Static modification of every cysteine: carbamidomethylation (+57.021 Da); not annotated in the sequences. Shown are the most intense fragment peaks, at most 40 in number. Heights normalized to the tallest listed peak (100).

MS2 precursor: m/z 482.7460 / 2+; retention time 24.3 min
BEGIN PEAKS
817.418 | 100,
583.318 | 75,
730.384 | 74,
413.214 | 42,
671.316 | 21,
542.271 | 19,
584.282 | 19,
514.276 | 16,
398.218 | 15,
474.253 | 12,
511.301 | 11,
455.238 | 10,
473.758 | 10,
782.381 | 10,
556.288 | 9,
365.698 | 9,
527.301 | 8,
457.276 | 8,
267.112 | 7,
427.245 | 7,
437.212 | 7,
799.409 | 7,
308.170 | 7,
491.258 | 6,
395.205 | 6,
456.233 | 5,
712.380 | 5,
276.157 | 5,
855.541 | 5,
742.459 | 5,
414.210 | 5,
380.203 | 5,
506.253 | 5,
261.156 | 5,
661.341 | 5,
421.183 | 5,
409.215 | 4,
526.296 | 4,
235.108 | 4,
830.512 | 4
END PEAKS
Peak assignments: 235.11: b2; 276.16: y2; 308.17: internal GLH; 365.70: y6++; 395.21: y3-H2O; 409.22: y7++; 413.21: y3; 421.18: b4-H2O; 437.21: internal GLHE; 455.24: internal FGLH; 526.30: y4; 583.32: y5; 712.38: y6-H2O; 730.38: y6; 799.41: y7-H2O; 817.42: y7
Candidate peptides:
1. FSFGLHEK (very high, 99%)
Modified residues: none
Bonds covered: 6 of 7
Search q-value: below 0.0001
Precursor neutral mass: 963.477 Da
Order not shown by the fragments: E7-K8

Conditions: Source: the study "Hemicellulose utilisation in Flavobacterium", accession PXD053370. Biological source: Flavobacterium sp. F52. The sample: strain: DSM2064 (UW101); material: whole cells; medium: minimal A medium with xyloglucan. The protease here was trypsin. Data were collected on Orbitrap Fusion.